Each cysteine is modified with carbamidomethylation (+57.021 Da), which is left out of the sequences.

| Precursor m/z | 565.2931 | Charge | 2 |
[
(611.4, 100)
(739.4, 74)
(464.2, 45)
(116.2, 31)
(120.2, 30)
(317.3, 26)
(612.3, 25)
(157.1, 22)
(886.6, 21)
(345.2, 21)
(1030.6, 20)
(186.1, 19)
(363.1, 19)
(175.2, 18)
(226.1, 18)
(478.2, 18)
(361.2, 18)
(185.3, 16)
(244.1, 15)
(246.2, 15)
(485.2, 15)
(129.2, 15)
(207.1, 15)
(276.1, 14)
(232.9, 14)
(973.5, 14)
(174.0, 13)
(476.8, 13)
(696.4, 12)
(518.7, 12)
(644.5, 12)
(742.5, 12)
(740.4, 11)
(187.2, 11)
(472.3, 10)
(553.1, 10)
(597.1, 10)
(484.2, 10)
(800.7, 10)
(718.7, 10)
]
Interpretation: VGSFQFFAAR 99%
Mods: none
Formula: C54H76N14O13
Calculated mass: 1128.5716 Da
Share of listed intensity explained: 58%
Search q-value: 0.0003
Protein match: Protein nucleotidyltransferase YdiU (ydiU, A9W9J2)
Protein positions: 181-190
Measured neutral mass: 1128.572 Da
Peak annotations: 120.2: imm F; 129.2: a2; 157.1: b2; 175.2: y1; 226.1: b3-H2O; 244.1: b3; 246.2: y2; 317.3: y3; 464.2: y4; 611.4: y5; 612.3: y5 isotope; 739.4: y6; 740.4: y6 isotope; 886.6: y7; 973.5: y8; 1030.6: y9

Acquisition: Organism of origin: Methylorubrum extorquens PA1. Cells lysed in 8 M urea by sonication, reduced with TCEP, alkylated with iodoacetamide, trypsin-digested, C18-desalted; nanoLC on a 50 cm EASY-Spray C18 column, Orbitrap Fusion DDA top-speed with HCD and ion-trap MS2. Experimental condition: strain: PA1; material: bacterial cells. Enzyme used for proteolysis: trypsin. Spectra from Orbitrap Fusion, fragmentation method HCD. Fragment tolerance: 0.5 m/z.